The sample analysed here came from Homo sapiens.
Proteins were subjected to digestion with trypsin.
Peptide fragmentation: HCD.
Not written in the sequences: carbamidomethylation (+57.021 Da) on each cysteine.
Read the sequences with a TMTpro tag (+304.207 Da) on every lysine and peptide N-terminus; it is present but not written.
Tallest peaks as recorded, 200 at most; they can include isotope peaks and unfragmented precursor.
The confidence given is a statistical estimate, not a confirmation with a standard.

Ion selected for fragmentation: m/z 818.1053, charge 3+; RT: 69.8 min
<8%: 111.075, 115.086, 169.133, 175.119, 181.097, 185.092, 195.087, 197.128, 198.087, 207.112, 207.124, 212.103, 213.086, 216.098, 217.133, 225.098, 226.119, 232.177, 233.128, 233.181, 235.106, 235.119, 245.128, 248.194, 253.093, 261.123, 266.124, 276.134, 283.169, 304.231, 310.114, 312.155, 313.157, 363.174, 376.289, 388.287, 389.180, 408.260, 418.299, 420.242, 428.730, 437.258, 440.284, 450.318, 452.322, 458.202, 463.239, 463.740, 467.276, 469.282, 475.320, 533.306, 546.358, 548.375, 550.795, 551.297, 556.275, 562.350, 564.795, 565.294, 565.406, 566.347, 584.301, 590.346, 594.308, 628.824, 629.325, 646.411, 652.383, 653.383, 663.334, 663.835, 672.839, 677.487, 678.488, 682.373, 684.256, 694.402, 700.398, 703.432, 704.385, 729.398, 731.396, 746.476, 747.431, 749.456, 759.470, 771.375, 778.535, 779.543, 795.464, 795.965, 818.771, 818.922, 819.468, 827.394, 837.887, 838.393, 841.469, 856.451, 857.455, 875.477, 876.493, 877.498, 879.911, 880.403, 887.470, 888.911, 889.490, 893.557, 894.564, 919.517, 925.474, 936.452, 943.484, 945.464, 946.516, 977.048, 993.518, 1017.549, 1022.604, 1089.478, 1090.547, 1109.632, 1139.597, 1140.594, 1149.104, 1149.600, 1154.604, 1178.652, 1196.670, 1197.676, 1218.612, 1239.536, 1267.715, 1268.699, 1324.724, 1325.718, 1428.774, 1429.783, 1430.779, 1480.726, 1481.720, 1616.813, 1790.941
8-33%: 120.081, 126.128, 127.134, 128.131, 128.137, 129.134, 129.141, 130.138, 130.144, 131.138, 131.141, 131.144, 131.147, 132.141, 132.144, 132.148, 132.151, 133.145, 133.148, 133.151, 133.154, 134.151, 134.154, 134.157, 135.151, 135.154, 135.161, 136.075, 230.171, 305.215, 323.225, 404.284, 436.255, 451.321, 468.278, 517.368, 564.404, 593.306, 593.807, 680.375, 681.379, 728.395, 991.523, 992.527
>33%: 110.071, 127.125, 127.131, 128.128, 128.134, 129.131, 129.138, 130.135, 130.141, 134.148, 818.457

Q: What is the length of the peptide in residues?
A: 17 residues in total.

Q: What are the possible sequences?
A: {"MPFPVN(deam)HGASSEDTLLK": "99%"}

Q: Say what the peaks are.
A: imm H at 110.071, reporter at 130.141, reporter at 129.131, reporter at 130.135, reporter at 127.131, reporter at 128.134, reporter at 127.125, reporter at 128.128, reporter at 134.148, reporter at 129.138, reporter at 126.128, reporter at 133.145, y1 at 451.321, reporter at 132.148, b1 at 436.255, reporter at 132.141, reporter at 135.151, reporter at 129.141, reporter at 130.144, reporter at 134.154, reporter at 133.151, reporter at 131.147, reporter at 128.131, reporter at 131.144, reporter at 128.137, reporter at 132.144, reporter at 130.138, reporter at 131.141, b3 at 680.375, reporter at 131.138, reporter at 127.134, cleaved tag at 305.215, reporter at 134.151, reporter at 129.134, imm F at 120.081, reporter at 132.151, reporter at 133.148, reporter at 134.157, reporter at 135.154, reporter at 133.154, reporter at 135.161, y2 at 564.404, b6 at 991.523, b6 isotope at 992.527, b8^2 isotope at 593.807, b3 isotope at 681.379, b8^2 at 593.306, int(PVN(deam)) at 312.155, b1 isotope at 437.258, a1 at 408.260, y4 at 778.535, b5 at 876.493, y3 at 677.487, a3 at 652.383, y1 isotope at 452.322, y2 isotope at 565.406, b9^2 at 628.824, b7^2 at 564.795, b7^2 isotope at 565.294, b9^2 isotope at 629.325, b8^2 2nd isotope at 594.308, y9 at 1267.715, int(N(deam)H) at 253.093, int(PF-CO) at 217.133, int(HG) at 195.087, y8 isotope at 1197.676, y8 at 1196.670, int(N(deam)H-CO) at 225.098, y7 at 1109.632, y10 isotope at 1325.718, y5 at 893.557, b13^2 at 837.887, int(PV-CO) at 169.133, int(N(deam)HG) at 310.114, b5 isotope at 877.498, b10-H2O^2 at 663.334, y10 at 1324.724, y11^2 at 731.396, y6 at 1022.604, imm H isotope at 111.075, b10-H2O^2 isotope at 663.835, a3 isotope at 653.383, y3 isotope at 678.488, y5 isotope at 894.564, int(GAS) at 216.098, y8-H2O at 1178.652, int(GAS-H2O) at 198.087, int(PF) at 245.128, int(PVN(deam)) isotope at 313.157, y4 isotope at 779.543, b8-H2O^2 at 584.301, int(HGA) at 266.124, int(PFPVN(deam)) at 556.275, b2 at 533.306, b12-H2O^2 at 771.375, int(PV) at 197.128

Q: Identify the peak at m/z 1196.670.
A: The m/z 1196.670 peak is y8, meaning the last 8 residues (SSEDTLLK), charge 1+.

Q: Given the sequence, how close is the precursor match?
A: The expected m/z is 818.1061, making the error -1.0 ppm.

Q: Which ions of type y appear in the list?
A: y1, y2, y3, y4, y5, y6, y7, y8, y9, y10 and y11.

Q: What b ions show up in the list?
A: b1, b2, b3, b5, b6, b7, b8, b9 and b13.